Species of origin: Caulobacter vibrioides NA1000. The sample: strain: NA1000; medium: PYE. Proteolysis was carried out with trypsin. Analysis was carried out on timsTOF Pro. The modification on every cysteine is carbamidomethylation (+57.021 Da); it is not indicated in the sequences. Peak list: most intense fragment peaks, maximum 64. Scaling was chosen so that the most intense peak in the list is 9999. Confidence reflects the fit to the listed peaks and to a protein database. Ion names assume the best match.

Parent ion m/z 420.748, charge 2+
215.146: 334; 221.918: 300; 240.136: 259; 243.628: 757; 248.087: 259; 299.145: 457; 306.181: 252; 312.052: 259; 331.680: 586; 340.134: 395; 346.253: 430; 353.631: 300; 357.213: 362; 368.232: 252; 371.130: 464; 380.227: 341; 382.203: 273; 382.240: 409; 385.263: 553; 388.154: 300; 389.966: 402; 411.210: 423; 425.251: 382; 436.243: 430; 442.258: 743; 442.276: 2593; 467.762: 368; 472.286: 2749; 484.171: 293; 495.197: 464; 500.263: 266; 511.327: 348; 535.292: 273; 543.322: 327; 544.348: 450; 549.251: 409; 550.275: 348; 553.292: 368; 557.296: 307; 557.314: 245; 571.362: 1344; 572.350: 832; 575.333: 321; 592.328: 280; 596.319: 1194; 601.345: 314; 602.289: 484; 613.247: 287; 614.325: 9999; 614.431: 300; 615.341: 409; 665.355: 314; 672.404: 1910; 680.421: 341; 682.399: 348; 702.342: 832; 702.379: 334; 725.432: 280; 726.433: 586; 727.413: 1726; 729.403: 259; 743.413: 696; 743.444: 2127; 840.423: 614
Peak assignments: 368.232 (y3-NH3), 385.263 (y3), 425.251 (y4-NH3), 442.276 (y4), 535.292 (b6-H2O), 553.292 (b6), 557.296 (y5), 596.319 (y6-H2O), 614.325 (y6), 727.413 (y7)
Matches:
#1 LIGDGPLR 99%
Elemental formula: C37H65N11O11
Backbone bonds with an ion: 6 of 7
From protein: Type II secretion system protein N (CCNA_00182, A0A0H3C3Z1)
Location: 151-158